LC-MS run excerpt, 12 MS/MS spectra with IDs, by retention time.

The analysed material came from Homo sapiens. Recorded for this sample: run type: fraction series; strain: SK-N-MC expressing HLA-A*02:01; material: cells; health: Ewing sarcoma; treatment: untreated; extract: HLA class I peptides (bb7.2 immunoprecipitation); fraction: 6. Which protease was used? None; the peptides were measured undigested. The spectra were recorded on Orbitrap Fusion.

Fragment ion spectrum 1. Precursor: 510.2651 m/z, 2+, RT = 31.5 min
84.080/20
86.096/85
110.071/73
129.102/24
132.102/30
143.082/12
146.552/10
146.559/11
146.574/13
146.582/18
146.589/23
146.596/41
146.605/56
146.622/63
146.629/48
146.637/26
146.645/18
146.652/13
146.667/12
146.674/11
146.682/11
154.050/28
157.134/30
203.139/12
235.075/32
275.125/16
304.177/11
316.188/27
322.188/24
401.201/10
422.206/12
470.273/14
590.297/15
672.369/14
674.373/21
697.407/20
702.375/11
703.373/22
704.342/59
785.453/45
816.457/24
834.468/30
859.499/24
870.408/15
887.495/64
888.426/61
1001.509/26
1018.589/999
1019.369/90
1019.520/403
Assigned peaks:
precursor	1019.520
Imm-L/I	86.096
b8	888.426
b6	704.342
y7	785.453
b2	235.075
y1	132.102
y3	316.188
Imm-K-NH3	84.080
b8-H2O	870.408
b5	590.297
y6	672.369
b7++	401.201
Best candidate: SM[Oxidation]LNKNPSL (prob. 90%)
Matched intensity: 29% | Protein: Serine/threonine-protein kinase Nek11 (NEK11, Q8NG66) | Protein positions: 266-274 | Residues the ladder does not order: S1-M2, N4-K5

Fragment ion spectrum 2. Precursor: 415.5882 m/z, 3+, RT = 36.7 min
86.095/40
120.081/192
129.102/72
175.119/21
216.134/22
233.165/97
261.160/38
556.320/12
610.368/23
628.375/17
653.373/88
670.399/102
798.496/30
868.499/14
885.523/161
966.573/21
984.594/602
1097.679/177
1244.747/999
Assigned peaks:
precursor	1244.747
y8	984.594
Imm-F	120.081
y9	1097.679
y7	885.523
y5	670.399
a2	233.165
y5-NH3	653.373
Imm-L/I	86.095
b2	261.160
y6	798.496
internal SK	216.134
y1	175.119
y7-NH3	868.499
y4-NH3	556.320
Best candidate: FLVSKPERIR (prob. 99%)
Matched intensity: 95% | Protein: STE20-related kinase adapter protein alpha (STRADA, Q7RTN6) | Protein positions: 3-12 | Residues the ladder does not order: P6-I9

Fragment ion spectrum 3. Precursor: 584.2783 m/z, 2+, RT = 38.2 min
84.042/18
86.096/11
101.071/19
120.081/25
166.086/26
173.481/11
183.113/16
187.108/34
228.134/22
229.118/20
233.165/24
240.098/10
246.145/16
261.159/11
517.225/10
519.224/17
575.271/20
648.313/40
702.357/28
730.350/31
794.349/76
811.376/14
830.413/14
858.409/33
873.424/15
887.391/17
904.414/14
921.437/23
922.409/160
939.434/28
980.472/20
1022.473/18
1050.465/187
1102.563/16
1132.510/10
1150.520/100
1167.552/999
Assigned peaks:
precursor	1167.552
b8	1050.465
b7	922.409
b6	794.349
b7-CH4SO	858.409
b6-CH4SO	730.350
Imm-F	120.081
y7	921.437
y2-H2O	228.134
y2-NH3	229.118
precursor-H2O++	575.271
Imm-Q	101.071
a8	1022.473
y2	246.145
b2-CH4SO	183.113
b8-NH3++	517.225
Best candidate: VM[Oxidation]DRFEQQV (prob. 99%)
Matched intensity: 78% | Protein: Charged multivesicular body protein 1a (CHMP1A, Q9HD42) | Protein positions: 111-119 | Residues the ladder does not order: V1-M2, D3-E6

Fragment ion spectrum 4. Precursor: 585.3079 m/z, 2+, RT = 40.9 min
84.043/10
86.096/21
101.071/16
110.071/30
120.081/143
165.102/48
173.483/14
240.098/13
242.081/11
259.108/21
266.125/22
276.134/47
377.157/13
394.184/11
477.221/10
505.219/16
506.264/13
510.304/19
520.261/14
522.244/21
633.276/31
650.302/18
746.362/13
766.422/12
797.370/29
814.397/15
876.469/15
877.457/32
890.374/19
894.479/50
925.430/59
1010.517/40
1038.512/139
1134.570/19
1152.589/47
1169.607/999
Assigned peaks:
precursor	1169.607
Imm-F	120.081
b8	1038.512
b7	925.430
y7	894.479
b2	276.134
a8	1010.517
y7-NH3	877.457
Imm-H	110.071
b6	797.370
b2-NH3	259.108
Imm-L/I	86.096
internal QQQH	522.244
y4	510.304
Imm-Q	101.071
y6	766.422
internal QQH	394.184
Best candidate: FQQQQHQIL (prob. 99%)
Matched intensity: 82% | Protein: Dual specificity protein kinase TTK (TTK, P33981) | Protein positions: 491-499 | Residues the ladder does not order: F1-Q2

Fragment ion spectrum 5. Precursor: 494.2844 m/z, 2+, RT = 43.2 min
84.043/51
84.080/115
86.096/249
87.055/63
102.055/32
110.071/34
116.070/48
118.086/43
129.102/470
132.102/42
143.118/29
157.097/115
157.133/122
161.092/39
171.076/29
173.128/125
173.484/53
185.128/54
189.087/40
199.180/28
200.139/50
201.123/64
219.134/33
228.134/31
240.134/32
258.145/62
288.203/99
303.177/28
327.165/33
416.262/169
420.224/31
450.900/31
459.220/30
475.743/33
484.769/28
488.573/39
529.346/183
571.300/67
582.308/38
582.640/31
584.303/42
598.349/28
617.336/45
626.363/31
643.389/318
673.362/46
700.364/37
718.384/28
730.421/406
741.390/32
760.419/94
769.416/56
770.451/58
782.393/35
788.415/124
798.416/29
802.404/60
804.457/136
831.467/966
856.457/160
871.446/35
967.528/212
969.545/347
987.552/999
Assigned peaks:
precursor	987.552
y7	831.467
a2	129.102
y6	730.421
y5	643.389
Imm-L/I	86.096
y4	529.346
y3	416.262
b8	856.457
internal VT-CO	173.128
b2	157.097
y2	288.203
internal VT	201.123
Imm-N	87.055
b3	258.145
Imm-Q-NH3	84.043
internal NI-CO	200.139
y1	132.102
internal TS	189.087
internal TS-CO	161.092
b7	700.364
b4-H2O	327.165
b3-H2O	240.134
b8-NH3++	420.224
y5-NH3	626.363
internal NI	228.134
b5	459.220
internal TS-H2O	171.076
Best candidate: GVTSNIQRL (prob. 99%)
Matched intensity: 68% | Protein: Rho GTPase-activating protein 31 (ARHGAP31, Q2M1Z3) | Protein positions: 59-67 | Residues the ladder does not order: G1-V2

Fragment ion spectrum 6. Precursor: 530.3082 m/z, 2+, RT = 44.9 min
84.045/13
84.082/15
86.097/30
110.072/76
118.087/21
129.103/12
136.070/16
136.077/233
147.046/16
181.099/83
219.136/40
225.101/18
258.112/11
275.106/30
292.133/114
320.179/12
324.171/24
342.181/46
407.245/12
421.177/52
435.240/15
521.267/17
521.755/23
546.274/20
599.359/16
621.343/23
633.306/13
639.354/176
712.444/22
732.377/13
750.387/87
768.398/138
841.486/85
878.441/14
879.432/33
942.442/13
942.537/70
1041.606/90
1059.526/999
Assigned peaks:
b7	841.486
b8	942.537
y2	219.136
Imm-L/I	86.097
b6	712.444
y1	118.087
b5	599.359
Imm-K-NH3	84.082
Imm-E-H2O	84.045
Best candidate: KTIQQLETV (prob. 90%)
Matched intensity: 11% | Protein: HEAT repeat-containing protein 1 (HEATR1, Q9H583) | Protein positions: 2127-2135 | Residues the ladder does not order: K1-Q5
Probably co-isolated: YQEPSLHSV/2 at m/z 530.26, with b2 292.133, y3 342.181, b3 421.177, y6 639.354, y7 768.398, b8 942.442

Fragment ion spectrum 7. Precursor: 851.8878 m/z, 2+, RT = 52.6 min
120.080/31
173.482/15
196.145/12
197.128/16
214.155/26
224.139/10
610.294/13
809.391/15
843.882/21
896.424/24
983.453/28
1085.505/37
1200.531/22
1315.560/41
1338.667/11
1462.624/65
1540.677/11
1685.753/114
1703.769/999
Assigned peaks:
Imm-F	120.080
y10	983.453
a2	214.155
y9	896.424
y8	809.391
y6	610.294
b2-H2O	224.139
Best candidate: QLFDDTSSAQSRGYGA (prob. 90%)
Matched intensity: 10% | Protein: Protein YIF1B (YIF1B, Q5BJH7) | Protein positions: 37-52 | Residues the ladder does not order: Q1-T6, A9-Q10, S11-A16

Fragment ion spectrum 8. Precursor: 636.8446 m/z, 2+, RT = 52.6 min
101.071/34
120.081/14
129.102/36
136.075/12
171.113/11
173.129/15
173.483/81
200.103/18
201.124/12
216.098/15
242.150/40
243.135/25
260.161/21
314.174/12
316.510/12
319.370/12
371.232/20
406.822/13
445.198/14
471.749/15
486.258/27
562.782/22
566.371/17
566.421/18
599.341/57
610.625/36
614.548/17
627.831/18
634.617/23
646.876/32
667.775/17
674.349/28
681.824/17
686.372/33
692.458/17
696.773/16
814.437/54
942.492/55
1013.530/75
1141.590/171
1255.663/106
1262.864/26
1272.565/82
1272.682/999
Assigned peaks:
precursor	1272.682
b10	1141.590
b9	1013.530
b5	599.341
b8	942.492
b7	814.437
y2-H2O	242.150
Imm-Q	101.071
b6	686.372
y6	674.349
b4	486.258
y2-NH3	243.135
b10-NH3++	562.782
y2	260.161
b3	371.232
b8++	471.749
internal EDLS	445.198
y3-NH3	314.174
Best candidate: KIEDLSQQAQL (prob. 99%)
Matched intensity: 71% | Protein: Nascent polypeptide-associated complex subunit alpha (NACA, Q13765) | Protein positions: 127-137 | Residues the ladder does not order: K1-E3

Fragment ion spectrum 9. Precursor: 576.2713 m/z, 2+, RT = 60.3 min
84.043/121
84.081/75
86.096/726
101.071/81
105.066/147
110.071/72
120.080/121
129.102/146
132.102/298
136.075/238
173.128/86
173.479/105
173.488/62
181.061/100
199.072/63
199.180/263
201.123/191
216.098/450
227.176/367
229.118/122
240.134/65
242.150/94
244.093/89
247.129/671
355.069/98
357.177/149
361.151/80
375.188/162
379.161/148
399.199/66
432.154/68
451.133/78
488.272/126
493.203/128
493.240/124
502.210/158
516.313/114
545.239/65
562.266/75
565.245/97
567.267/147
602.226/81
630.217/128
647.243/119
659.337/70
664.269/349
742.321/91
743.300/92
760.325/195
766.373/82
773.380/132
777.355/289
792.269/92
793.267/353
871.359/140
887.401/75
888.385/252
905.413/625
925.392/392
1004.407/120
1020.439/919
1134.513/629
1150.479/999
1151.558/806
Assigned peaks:
b9	1020.439
Imm-L/I	86.096
y2	247.129
b8	905.413
b2	216.098
b6	664.269
y1	132.102
b7	777.355
b8-NH3	888.385
Imm-Y	136.075
b7-NH3	760.325
y3	375.188
y3-H2O	357.177
b3	379.161
precursor-H2O++	567.267
y7	773.380
b4	493.203
y4	488.272
y2-H2O	229.118
Imm-Q-NH3	84.043
b6-NH3	647.243
internal LQ	242.150
internal QD	244.093
Imm-Q	101.071
b3-H2O	361.151
b8-H2O	887.401
y6	659.337
internal NGNL	399.199
b2-NH3	199.072
Best candidate: SQYNGNLQDL (prob. 99%)
Matched intensity: 51% | Protein: Cold shock domain-containing protein E1 (CSDE1, O75534) | Protein positions: 54-63 | Residues the ladder does not order: S1-Q2, G5-N6

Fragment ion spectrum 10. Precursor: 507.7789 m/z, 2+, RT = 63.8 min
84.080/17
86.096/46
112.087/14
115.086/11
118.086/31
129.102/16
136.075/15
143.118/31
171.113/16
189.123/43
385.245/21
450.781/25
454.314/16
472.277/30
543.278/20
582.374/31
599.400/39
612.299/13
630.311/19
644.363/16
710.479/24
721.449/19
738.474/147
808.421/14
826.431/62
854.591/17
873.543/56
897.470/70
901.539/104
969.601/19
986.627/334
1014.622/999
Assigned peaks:
b10	897.470
b9	826.431
Imm-L/I	86.096
y2	189.123
y1	118.086
a2	143.118
y5	472.277
y4	385.245
b6	543.278
b7	630.311
b2	171.113
y7	644.363
b9-H2O	808.421
b7-H2O	612.299
Best candidate: GLAETASPVAV (prob. 99%)
Matched intensity: 18% | Protein: Pericentriolar material 1 protein (PCM1, Q15154) | Protein positions: 855-865 | Residues the ladder does not order: G1-L2, A3-E4, T5-A6, P8-V9

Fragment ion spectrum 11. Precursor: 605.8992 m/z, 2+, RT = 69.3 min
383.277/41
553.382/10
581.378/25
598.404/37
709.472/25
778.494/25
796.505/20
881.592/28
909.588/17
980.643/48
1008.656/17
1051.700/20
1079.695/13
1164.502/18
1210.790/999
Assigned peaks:
precursor	1210.790
b3	383.277
a8	881.592
b7-H2O	778.494
b5	581.378
b6	709.472
b7	796.505
a10	1051.700
b9	1008.656
b8	909.588
b10	1079.695
a5	553.382
Best candidate: RLLPTKSLVAL (prob. 90%)
Matched intensity: 92% | Protein: F-box only protein 34 (FBXO34, Q9NWN3) | Protein positions: 588-598 | Residues the ladder does not order: R1-L3, P4-T5

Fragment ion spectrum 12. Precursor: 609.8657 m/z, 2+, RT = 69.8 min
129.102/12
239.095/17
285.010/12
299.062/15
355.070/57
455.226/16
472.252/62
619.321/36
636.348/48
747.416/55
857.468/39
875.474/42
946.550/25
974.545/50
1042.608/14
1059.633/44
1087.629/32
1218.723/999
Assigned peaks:
precursor	1218.723
b4	472.252
b6	747.416
b8	974.545
a9	1059.633
b7	875.474
b7-H2O	857.468
b5	619.321
b9	1087.629
a8	946.550
b4-NH3	455.226
Best candidate: RLSDFKQVLL (prob. 99%)
Matched intensity: 89% | Protein: Cleavage and polyadenylation specificity factor subunit 2 (CPSF2, Q9P2I0) | Protein positions: 720-729 | Residues the ladder does not order: R1-D4